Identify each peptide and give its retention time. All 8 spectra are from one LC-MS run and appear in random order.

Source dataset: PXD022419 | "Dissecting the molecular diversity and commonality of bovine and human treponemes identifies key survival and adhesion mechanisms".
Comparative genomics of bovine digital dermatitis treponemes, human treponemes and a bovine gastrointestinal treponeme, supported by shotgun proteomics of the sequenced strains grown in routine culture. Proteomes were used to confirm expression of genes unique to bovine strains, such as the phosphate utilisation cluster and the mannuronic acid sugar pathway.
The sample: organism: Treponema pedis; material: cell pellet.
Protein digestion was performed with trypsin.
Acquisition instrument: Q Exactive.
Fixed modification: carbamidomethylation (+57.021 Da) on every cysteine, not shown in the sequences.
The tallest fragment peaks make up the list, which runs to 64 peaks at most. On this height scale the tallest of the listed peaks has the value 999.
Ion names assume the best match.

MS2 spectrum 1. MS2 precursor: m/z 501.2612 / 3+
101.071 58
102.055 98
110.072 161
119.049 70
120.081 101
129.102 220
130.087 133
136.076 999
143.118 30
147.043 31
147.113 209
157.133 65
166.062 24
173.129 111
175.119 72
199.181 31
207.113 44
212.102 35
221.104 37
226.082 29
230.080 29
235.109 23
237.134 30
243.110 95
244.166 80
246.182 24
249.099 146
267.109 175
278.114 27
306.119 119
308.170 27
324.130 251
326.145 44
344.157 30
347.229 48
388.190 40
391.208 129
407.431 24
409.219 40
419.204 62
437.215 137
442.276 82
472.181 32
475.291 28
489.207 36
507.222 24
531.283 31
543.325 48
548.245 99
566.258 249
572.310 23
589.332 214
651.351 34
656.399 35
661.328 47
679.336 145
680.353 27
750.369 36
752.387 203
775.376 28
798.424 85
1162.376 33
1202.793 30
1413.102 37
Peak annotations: imm Q = 101.07; a1 = 102.06; imm H = 110.07; y1-H2O = 129.10; y1-NH3 = 130.09; imm Y = 136.08; y1 = 147.11; int AY-CO = 207.11; int AY = 235.11; int NQ = 243.11; y2 = 246.18; b2-H2O = 249.10; b2 = 267.11; int YN = 278.11; b3-H2O = 306.12; int HGI = 308.17; b3 = 324.13; int NQT-H2O = 326.15; int NQT = 344.16; y3 = 347.23; a4 = 409.22; b4-H2O = 419.20; b4 = 437.22; y4 = 475.29; int YNQT = 507.22; b5-H2O = 548.25; b5 = 566.26; y5-NH3 = 572.31; y5 = 589.33; a6 = 651.35; b6-H2O = 661.33; b6 = 679.34; y6 = 752.39
What it could be: {"EHGIELAYNQTVK": "99%"}
Recorded at 34.5 min

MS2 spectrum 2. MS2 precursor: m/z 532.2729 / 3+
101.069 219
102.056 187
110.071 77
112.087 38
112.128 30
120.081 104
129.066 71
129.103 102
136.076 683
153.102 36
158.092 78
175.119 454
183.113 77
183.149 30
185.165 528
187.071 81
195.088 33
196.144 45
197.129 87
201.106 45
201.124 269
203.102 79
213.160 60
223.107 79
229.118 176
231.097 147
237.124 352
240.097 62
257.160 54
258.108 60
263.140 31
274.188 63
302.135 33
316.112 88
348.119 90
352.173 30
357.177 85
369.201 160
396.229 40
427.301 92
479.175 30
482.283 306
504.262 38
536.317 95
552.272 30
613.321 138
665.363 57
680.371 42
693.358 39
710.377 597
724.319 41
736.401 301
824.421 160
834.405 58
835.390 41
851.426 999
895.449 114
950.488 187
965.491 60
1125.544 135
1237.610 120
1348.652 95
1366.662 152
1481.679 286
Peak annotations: imm E = 102.06; imm H = 110.07; imm R-NH3 = 112.09; y1-NH3 = 158.09; y1 = 175.12; a2 = 201.12; b2 = 229.12; int TEA = 302.14; y3-NH3 = 352.17; b3 = 357.18; y3 = 369.20; y4 = 482.28; y5 = 613.32; y6-NH3 = 693.36; y6 = 710.38; y7 = 824.42; y8 = 895.45; y10 = 1125.54
What it could be: {"VEQLTEANPMLGHR": "99%"}
Likely interfering peptide: IVDAEYVVR/2 at m/z 532.29, with b2 = 213.16; y2 = 274.19; y4 = 536.32; y5 = 665.36; y6 = 736.40; y7 = 851.43; y8 = 950.49
Recorded at 35.6 min

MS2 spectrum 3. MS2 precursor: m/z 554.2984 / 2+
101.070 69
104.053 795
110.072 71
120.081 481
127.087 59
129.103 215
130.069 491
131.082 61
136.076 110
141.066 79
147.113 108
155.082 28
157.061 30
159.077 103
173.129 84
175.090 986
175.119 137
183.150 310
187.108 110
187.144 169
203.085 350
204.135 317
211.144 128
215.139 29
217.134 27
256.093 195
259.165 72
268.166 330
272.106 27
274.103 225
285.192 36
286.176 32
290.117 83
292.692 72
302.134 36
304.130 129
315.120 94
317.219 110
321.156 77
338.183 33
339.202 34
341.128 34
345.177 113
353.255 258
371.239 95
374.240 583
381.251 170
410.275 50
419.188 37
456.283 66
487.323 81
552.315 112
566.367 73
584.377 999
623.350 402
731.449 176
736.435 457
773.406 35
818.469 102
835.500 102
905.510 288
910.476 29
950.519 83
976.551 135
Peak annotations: imm M = 104.05; imm F = 120.08; y1-H2O = 129.10; y1 = 147.11; a2 = 175.09; int PI-CO = 183.15; y2-NH3 = 187.11; b2 = 203.09; y2 = 204.14; int PI = 211.14; int PIG = 268.17; b3-H2O = 272.11; b3 = 290.12; y6++ = 292.69; y3 = 317.22; y4 = 374.24; int PIGL = 381.25; y5 = 487.32; y6 = 584.38; y7 = 731.45; y9 = 905.51; y10 = 976.55
What it could be: {"MASSFPIGLGK": "99%"}
Likely interfering peptide: ASDVLATLYR/2 at m/z 554.81, with b2 = 159.08; y1 = 175.12; b3 = 274.10; y2 = 338.18; y4 = 552.32; y5 = 623.35; y6 = 736.44; y7 = 835.50
Recorded at 46.1 min

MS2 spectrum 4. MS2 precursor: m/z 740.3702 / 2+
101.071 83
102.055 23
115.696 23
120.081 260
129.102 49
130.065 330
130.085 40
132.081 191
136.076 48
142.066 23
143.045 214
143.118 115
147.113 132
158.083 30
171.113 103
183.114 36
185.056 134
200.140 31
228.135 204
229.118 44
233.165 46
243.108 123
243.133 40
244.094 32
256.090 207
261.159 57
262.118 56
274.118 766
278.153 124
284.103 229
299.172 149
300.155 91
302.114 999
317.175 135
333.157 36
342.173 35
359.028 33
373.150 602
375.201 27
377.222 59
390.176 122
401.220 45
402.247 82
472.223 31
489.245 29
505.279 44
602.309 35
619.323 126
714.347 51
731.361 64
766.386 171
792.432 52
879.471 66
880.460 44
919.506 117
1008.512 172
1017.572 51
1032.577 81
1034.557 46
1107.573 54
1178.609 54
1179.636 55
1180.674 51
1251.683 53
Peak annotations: imm Q = 101.07; imm E = 102.06; imm F = 120.08; y1-H2O = 129.10; y1-NH3 = 130.09; int AV-CO = 143.12; y1 = 147.11; int AV = 171.11; int QV-CO = 200.14; int QV = 228.14; int VE = 229.12; int LF-CO = 233.17; int NQ = 243.11; int EL = 243.13; int LF = 261.16; int FN = 262.12; a2 = 274.12; y2 = 278.15; b2-H2O = 284.10; int AVE = 300.16; b2 = 302.11; b3 = 373.15; int LFN = 375.20; y3 = 377.22; int FNQ = 390.18; b4 = 472.22; int FNQV = 489.25; y4 = 505.28; y5 = 619.32; b6 = 714.35; parent-H2O++ = 731.36; y6 = 766.39; y7 = 879.47; y8 = 1008.51; y9 = 1107.57; y10 = 1178.61
What it could be: {"DWAVELFNQVMK": "99%"}
Recorded at 76.8 min

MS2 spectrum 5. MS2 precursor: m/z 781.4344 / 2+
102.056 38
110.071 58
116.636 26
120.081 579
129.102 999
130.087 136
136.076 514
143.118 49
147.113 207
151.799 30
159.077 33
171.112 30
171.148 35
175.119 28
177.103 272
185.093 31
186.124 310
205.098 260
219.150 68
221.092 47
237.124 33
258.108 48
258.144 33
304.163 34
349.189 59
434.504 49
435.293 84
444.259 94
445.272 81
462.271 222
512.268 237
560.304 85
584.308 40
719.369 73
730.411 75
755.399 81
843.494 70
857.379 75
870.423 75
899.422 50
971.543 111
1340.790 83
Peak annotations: imm E = 102.06; y1-H2O = 129.10; y1-NH3 = 130.09; imm Y = 136.08; y1 = 147.11; b2 = 221.09; int EGA = 258.11; b3 = 349.19; b4-H2O = 444.26; b4 = 462.27; y5 = 560.30; b7 = 719.37; y7 = 730.41; y8 = 843.49; y10 = 971.54
What it could be: {"YGKLEGALGIDNIAK": "99%"}
Recorded at 47.2 min

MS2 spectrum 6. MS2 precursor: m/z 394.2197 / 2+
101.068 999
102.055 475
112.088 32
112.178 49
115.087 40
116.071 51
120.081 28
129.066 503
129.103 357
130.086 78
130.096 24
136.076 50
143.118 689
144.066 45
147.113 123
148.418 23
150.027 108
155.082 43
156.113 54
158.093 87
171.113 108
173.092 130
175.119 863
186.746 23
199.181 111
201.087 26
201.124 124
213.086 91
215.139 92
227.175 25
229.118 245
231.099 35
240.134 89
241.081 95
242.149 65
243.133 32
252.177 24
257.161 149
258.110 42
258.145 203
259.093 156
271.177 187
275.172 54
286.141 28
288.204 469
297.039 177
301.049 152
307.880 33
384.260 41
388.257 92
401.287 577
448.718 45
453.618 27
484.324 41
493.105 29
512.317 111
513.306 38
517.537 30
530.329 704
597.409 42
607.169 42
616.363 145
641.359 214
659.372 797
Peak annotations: imm E = 102.06; imm R-NH3 = 112.09; b2 = 129.07; y1-NH3 = 158.09; int AE-CO = 173.09; y1 = 175.12; int LI-CO = 199.18; int AE = 201.09; int EL-CO = 215.14; int LI = 227.18; int EE-CO = 231.10; int EE-H2O = 241.08; int EL = 243.13; b3 = 258.11; int EE = 259.09; y2-NH3 = 271.18; y2 = 288.20; y3-NH3 = 384.26; y3 = 401.29; y4-H2O = 512.32; y4-NH3 = 513.31; y4 = 530.33; y5-H2O = 641.36; y5 = 659.37
What it could be: {"GAEELIR": "99%"}
Recorded at 27.7 min

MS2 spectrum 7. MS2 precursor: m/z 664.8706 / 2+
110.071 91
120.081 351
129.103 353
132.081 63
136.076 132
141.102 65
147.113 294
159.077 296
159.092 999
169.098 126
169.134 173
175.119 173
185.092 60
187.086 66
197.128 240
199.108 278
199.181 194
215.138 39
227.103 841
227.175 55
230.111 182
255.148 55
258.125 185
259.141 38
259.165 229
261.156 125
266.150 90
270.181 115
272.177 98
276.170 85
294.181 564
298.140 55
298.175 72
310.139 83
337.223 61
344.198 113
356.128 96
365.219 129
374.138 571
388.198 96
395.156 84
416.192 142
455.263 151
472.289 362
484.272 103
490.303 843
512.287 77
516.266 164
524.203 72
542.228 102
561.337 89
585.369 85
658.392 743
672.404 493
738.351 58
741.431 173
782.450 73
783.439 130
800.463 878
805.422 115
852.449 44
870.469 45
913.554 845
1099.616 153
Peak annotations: b2 = 159.08; imm W = 159.09; y1 = 175.12; b3 = 230.11; y2-NH3 = 259.14; y2 = 276.17; int SLP = 298.18; a4 = 388.20; b4 = 416.19; y4-NH3 = 455.26; y4 = 472.29; y5 = 585.37; y6 = 672.40; y7-H2O = 782.45; y7-NH3 = 783.44; y7 = 800.46; y8 = 913.55; y9 = 1099.62
What it could be: {"SAAWIQSLPVTR": "99%"}
Recorded at 50.3 min

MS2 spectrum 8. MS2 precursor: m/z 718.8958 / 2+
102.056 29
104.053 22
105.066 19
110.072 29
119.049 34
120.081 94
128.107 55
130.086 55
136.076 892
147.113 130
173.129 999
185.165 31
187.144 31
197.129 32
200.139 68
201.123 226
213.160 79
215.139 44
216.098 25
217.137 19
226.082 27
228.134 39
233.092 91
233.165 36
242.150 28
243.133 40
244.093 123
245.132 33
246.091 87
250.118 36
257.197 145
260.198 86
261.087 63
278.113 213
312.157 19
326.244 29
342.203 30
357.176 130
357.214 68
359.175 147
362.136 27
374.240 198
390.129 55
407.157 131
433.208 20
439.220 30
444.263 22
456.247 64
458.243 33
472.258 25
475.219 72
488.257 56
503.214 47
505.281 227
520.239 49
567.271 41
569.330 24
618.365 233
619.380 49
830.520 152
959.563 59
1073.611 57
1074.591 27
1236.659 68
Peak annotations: imm E = 102.06; imm M = 104.05; y1-NH3 = 130.09; imm Y = 136.08; y1 = 147.11; a2 = 173.13; int LV-CO = 185.17; int NL-CO = 200.14; b2 = 201.12; int LV = 213.16; int EL-CO = 215.14; int NE-CO = 216.10; int LM-CO = 217.14; int NE-H2O = 226.08; int NL = 228.13; int EL = 243.13; int NE = 244.09; int LM = 245.13; int MN = 246.09; int YN-CO = 250.12; y2 = 260.20; int YN = 278.11; int LVL = 326.24; int ELV = 342.20; int NEL = 357.18; y3-NH3 = 357.21; int LMN = 359.18; y3 = 374.24; int YNE = 407.16; int NELV = 456.25; int VLMN = 458.24; int LMNL = 472.26; y4-NH3 = 488.26; y4 = 505.28; int IYNE = 520.24; y5 = 618.37; y7 = 830.52; y8 = 959.56; y9 = 1073.61; y10 = 1236.66
What it could be: {"SIYNELVLMNLK": "99%"}
Recorded at 62.3 min